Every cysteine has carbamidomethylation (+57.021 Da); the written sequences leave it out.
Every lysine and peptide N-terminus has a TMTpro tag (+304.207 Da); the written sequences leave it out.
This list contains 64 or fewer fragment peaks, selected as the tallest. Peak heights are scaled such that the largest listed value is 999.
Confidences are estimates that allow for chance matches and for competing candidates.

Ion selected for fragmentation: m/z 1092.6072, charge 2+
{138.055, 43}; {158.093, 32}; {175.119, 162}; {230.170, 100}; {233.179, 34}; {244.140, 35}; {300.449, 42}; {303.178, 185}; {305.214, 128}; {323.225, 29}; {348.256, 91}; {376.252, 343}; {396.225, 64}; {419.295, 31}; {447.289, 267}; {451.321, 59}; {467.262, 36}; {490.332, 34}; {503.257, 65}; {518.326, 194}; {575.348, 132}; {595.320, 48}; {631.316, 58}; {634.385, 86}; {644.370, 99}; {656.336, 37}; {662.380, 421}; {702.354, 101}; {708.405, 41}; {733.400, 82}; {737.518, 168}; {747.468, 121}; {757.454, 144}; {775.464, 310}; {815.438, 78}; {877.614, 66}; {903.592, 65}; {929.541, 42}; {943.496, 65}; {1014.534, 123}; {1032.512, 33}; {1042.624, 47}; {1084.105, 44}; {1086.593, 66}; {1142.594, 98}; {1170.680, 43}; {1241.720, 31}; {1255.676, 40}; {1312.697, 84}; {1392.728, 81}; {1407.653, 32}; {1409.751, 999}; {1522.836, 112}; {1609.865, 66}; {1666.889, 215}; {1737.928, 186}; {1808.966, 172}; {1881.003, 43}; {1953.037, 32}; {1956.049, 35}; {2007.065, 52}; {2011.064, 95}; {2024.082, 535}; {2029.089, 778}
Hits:
#1 AAAGSLPGLQAQLAQAEQR | 99%
Mods: only the fixed ones; Chemical formula: C87[13C]7H159N27[15N]2O30; Theoretical neutral mass: 2183.1983 Da; Precursor error: +0.7 ppm; Explained intensity: 69%; Bonds covered: 17 of 18; Protein: FYVE and coiled-coil domain-containing protein 1 (FYCO1, Q9BQS8); Position in protein: 970-988; Taxon: Homo sapiens; Order not fixed by the main ion series: A16-E17
Identified fragments: y1-NH3+ = 158.093 | y1+ = 175.119 | y2+ = 303.178 | tag ion = 305.214 | a1+ = 348.256 | b1+ = 376.252 | int PGLQ = 396.225 | a2+ = 419.295 | b2+ = 447.289 | int PGLQA = 467.262 | a3+ = 490.332 | y4+ = 503.257 | b3+ = 518.326 | b4+ = 575.348 | int PGLQAQ = 595.320 | y5+ = 631.316 | a5+ = 634.385 | b5-H2O+ = 644.370 | b5+ = 662.380 | y6+ = 702.354 | a6+ = 747.468 | b6-H2O+ = 757.454 | b6+ = 775.464 | y7+ = 815.438 | b8+ = 929.541 | y8+ = 943.496 | y9+ = 1014.534 | b9+ = 1042.624 | p-NH3++ = 1084.105 | y10+ = 1142.594 | b10+ = 1170.680 | b11+ = 1241.720 | y11+ = 1255.676 | y12+ = 1312.697 | y13-NH3+ = 1392.728 | y13+ = 1409.751 | y14+ = 1522.836 | y15+ = 1609.865 | y16+ = 1666.889 | y17+ = 1737.928 | y18+ = 1808.966

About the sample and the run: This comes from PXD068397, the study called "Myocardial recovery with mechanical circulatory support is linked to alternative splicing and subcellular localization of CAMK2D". The sample material stems from Homo sapiens. Proteins were cut into peptides with trypsin. Source instrument: Q Exactive HF-X. These are deconvoluted peaks, so an ion of higher charge, the precursor included, can appear at its 1+ m/z.